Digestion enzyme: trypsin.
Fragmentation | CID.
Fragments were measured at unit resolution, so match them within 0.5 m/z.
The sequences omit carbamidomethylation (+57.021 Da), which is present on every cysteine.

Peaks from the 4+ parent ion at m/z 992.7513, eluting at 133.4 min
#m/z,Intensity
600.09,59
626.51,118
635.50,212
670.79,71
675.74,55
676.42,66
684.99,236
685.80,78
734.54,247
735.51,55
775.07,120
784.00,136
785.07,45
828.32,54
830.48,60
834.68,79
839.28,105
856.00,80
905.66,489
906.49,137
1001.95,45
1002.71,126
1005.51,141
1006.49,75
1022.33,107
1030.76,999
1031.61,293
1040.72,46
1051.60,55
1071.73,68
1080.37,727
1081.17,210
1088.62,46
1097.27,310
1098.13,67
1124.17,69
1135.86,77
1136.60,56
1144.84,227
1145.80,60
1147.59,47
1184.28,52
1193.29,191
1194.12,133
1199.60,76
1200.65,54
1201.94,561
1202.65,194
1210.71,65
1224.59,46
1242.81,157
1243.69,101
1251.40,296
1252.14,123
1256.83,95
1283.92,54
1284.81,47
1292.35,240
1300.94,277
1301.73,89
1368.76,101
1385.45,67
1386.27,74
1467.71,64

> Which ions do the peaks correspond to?
1005.51 (y8), 1199.60 (y10 +GH), 1001.95 (y16²⁺), 1030.76 (y17²⁺ +G), 1080.37 (y18²⁺ +V), 1144.84 (y19²⁺ +E), 1201.94 (y20²⁺ +N), 1251.40 (y21²⁺ +V), 1300.94 (y22²⁺ +V), 1051.60 (b10), 635.50 (b12²⁺ +M[Oxidation]A), 1368.76 (b13 +V), 684.99 (b13²⁺), 1467.71 (b14 +V), 734.54 (b14²⁺), 784.00 (b15²⁺ +V), 905.66 (b17²⁺ +NE), 1040.72 (b20²⁺ +VGN), 1097.27 (b21²⁺ +L), 1210.71 (b23²⁺ +VQ), 1292.35 (b24²⁺ +Y), 775.07 (y12²⁺ or b15-H2O²⁺), 1006.49 (y8 13C), 1200.65 (y10 13C)

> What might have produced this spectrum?
1. GSVVESQHQVM[Oxidation]AVVVNEVGNLVQYWGHPQYLTMPR, 99%

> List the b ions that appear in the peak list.
b10, b12, b13, b14, b15, b17, b20, b21, b23 and b24.

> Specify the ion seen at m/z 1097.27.
m/z 1097.27 is identified as b21²⁺, representing the first 21 residues (GSVVESQHQVMAVVVNEVGNL), charge 2+.

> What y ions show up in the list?
y8, y10, y16, y17, y18, y19, y20, y21 and y22.